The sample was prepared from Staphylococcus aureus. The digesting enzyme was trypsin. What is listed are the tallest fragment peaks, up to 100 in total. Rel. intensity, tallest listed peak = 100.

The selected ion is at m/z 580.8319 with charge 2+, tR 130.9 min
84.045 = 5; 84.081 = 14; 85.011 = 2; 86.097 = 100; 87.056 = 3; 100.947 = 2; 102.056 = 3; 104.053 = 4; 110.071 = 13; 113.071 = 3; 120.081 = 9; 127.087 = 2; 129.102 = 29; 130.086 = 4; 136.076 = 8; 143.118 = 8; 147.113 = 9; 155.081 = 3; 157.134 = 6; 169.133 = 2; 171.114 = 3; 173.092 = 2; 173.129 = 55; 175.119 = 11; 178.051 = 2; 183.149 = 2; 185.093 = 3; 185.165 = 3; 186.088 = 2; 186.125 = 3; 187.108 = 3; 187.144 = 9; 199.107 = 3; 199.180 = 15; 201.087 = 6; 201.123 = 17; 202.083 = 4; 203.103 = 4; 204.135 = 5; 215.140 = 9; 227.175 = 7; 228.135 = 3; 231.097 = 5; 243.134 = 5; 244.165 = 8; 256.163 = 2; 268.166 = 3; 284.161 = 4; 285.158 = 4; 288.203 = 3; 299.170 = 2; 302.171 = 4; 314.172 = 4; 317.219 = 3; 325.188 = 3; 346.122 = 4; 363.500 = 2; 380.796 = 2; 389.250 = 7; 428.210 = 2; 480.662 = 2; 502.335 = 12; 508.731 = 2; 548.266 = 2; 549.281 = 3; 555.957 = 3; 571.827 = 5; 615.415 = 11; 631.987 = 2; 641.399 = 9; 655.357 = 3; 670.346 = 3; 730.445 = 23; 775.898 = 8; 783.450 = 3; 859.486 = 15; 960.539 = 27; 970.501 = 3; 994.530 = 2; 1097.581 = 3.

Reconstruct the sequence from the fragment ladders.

Precursor record: m/z 580.8319 | charge 2+ | neutral mass 1159.649 Da.

y-ion ladder, read starting at the C-terminus, from H2O plus a proton (19.018):
y1 175.119: +156.101 = R
y2 288.203: +113.084 = L/I
y3 389.250: +101.047 = T
y4 502.335: +113.085 = L/I
y5 615.415: +113.080 = L/I
y6 730.445: +115.030 = D
y7 859.486: +129.041 = E
y8 960.539: +101.053 = T
From the final y ion to the whole peptide (MH+): 200.12 = perhaps L/I + S, or T + V (order unknown)

b ladder, read from the N-terminal end, beginning with a proton (1.007):
b2 201.123: +200.116 = perhaps L/I + S, or T + V (order unknown)
b3 302.171: +101.048 = T

Together the steps give [200.116 Da]TEDLLTLR, with each open stretch written as its mass. Read L as L or I.

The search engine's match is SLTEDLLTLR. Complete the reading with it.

SL accounts for the 200.116 gap (calc. 200.116).
Whole peptide: calculated 1159.645 Da, measured 1159.649.

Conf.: very strong, 99%
Peak annotations: Imm-L/I (86.097); a_2 (173.129); y_8 (960.539); y_6 (730.445); b_2 (201.123); y_7 (859.486); internal LL-CO (199.180); y_4 (502.335); y_1 (175.119); y_5 (615.415); internal LT-CO (187.144); internal LT (215.140); y_3 (389.250); internal LL (227.175); Imm-E-H2O (84.045); prec-H2O++ (571.827); internal TE (231.097); internal TE-CO (203.103); internal TED (346.122); b_3 (302.171); b_3-H2O (284.161); y_2 (288.203); Imm-E (102.056)